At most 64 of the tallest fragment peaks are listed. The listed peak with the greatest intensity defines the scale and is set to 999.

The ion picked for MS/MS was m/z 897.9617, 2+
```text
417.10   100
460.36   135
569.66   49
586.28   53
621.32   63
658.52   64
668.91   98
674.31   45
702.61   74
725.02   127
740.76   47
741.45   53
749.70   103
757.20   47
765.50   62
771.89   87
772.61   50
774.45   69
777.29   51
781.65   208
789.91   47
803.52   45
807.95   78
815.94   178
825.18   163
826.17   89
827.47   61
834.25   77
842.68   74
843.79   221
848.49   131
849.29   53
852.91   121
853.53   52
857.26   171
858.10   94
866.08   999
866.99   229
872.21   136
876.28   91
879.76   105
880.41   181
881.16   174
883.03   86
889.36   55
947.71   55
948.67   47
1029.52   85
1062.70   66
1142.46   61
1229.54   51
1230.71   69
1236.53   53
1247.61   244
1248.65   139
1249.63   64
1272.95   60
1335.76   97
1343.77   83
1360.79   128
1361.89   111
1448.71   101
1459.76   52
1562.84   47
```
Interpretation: M[Oxidation]TSVIGQDNHHVLLSK
Probability: 99%
Other candidates: none found
PTMs: oxidation on M1; Monoisotopic mass: 1793.9094 Da; Mass error: -0.3 ppm; Backbone bonds with an ion: 9 of 15; Residues the ladder does not order: M1-S3, G6-Q7, N9-H11, S15-K16
Peak annotations: 417.10 (b4-18) | 460.36 (y4) | 725.02 (b13^2) | 781.65 (b14^2) | 848.49 (b8) | 947.71 (y8) | 1062.70 (y9) | 1230.71 (y11-17) | 1236.53 (b11) | 1247.61 (y11) | 1248.65 (y11 M+1) | 1335.76 (b12) | 1343.77 (y12-17) | 1360.79 (y12) | 1361.89 (y12 M+1) | 1448.71 (b13) | 1459.76 (y13)

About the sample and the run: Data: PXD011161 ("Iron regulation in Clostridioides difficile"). The sample was obtained from Clostridioides difficile 050-P50-2011. Cells lysed by sonication in urea/thiourea/CHAPS buffer, acetone precipitation, SDS-PAGE with lanes cut into 10 slices, in-gel trypsin digestion; nanoLC (self-packed C18, 80 min acetic acid/acetonitrile gradient) on an Orbitrap Elite. Sample conditions: material: cells (cytoplasmic proteome); genotype: wild type; treatment: high iron; dose: 15 µM iron; time: exponential growth phase; medium: Clostridium difficile minimal medium (CDMM). Proteolysis: trypsin. Run on LTQ Orbitrap Elite, fragmented with CID. Expect fragment mass errors of up to 0.5 m/z.